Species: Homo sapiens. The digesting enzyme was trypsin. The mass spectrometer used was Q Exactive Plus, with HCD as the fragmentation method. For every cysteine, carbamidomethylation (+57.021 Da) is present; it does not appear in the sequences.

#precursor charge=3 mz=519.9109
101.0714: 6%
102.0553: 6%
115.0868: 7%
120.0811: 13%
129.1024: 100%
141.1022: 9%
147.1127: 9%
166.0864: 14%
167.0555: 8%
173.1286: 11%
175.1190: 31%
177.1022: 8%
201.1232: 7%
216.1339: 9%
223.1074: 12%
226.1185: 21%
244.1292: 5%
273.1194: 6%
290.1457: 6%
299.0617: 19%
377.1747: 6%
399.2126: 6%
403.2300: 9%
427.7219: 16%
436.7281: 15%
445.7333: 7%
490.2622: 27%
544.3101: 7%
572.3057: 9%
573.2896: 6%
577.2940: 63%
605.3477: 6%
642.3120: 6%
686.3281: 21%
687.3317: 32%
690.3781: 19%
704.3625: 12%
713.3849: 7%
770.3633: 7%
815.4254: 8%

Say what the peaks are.
y1 +R	175.1190
y2 +D	290.1457
y3 +L	403.2300
y4 +S	490.2622
y5 +S	577.2940
y6 +L	690.3781
b2 +LS	201.1232
y2-NH3	273.1194
b6-H3PO4	642.3120
b7-H3PO4	770.3633
a2	173.1286
immonium Q	101.0714
immonium E	102.0553

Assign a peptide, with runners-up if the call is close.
{"LSKS[+79.9663]DEQLSSLDR": "probable, 85%", "LS[+79.9663]KSDEQLSSLDR": "outside chance, 15%"}
Localization is not certain.

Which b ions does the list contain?
b2.

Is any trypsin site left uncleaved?
Yes; the enzyme missed 1, after K3.

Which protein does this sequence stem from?
Rap guanine nucleotide exchange factor 1 (RAPGEF1, Q13905), residues 357 to 369.